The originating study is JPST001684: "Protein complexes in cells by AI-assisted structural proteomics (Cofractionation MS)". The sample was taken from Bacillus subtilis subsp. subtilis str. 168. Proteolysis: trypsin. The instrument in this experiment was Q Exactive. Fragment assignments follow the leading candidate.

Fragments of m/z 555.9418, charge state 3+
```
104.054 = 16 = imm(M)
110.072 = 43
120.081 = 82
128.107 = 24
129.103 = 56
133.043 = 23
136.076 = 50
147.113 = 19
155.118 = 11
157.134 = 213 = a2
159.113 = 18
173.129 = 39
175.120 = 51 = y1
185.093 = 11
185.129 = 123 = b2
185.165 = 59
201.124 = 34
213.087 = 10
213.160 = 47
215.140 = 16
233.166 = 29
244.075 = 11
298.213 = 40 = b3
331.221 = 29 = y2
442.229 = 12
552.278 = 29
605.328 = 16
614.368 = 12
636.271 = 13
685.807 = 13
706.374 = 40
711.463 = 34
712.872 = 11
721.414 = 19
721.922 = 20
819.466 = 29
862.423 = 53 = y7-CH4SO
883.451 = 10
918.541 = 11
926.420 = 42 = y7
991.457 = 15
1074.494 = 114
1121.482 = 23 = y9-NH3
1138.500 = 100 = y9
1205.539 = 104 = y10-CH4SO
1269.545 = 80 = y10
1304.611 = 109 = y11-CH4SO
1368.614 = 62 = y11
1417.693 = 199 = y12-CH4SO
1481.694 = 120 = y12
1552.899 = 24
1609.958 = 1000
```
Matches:
1) AILVMPDTMSM[Oxidation]ERR [0.50]
2) AILVMPDTM[Oxidation]SMERR [0.50]
Protein's organism: Bacillus subtilis